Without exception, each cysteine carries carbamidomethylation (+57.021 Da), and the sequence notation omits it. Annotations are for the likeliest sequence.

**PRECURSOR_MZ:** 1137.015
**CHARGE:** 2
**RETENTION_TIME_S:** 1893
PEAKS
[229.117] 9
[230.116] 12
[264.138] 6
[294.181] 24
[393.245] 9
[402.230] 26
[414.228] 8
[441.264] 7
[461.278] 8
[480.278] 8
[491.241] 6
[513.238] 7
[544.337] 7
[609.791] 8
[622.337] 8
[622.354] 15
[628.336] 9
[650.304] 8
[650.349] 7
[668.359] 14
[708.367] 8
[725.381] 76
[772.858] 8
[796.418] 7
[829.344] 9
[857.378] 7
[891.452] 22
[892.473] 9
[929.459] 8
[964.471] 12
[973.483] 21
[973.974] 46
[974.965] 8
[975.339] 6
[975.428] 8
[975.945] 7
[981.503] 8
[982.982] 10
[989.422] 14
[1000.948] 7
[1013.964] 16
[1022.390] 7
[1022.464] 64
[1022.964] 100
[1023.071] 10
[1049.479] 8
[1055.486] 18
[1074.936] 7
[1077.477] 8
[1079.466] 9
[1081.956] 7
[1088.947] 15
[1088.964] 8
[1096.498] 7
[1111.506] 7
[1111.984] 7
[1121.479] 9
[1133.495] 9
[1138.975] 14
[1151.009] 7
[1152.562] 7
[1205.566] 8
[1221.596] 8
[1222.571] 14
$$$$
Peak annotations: 402.230 is y(4)+, 628.336 is y(6)+, 725.381 is y(7)+, 989.422 is y(9)+, 1133.495 is y(11)+, 1022.464 is y(20)++, 230.116 is b(2)+, 622.354 is b(6)+, 796.418 is b(8)+, 708.367 is y(7)-NH3+, 891.452 is y(9)-H3PO4+, 973.483 is y(20)-H3PO4++, 1013.964 is y(20)-NH3++, 1077.477 is y(21)-H2O++, 294.181 is internal PPV, 480.278 is internal PPVVS, 1022.964 is y(20)++ isotope
Assignment: TQPPVVSSTNEGSPS[+79.9663]PPEPTGK
Confidence in the match: 0.85
Calculated monoisotopic mass: 2272.0260 Da | Explained intensity: 50% | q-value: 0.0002 | Protein: Transforming growth factor beta-1-induced transcript 1 protein (TGFB1I1, O43294) | Organism: Homo sapiens | Measured neutral mass: 2272.015 Da | Order not shown by the fragments: T1-Q2, P3-V6, T9-E11, G12-S13, P14-S15, P17-E18, P19-K22

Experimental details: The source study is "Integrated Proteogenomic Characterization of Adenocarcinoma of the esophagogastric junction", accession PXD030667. The sample originates from Homo sapiens. For digestion, trypsin was used. Note that the instrument was autoflex.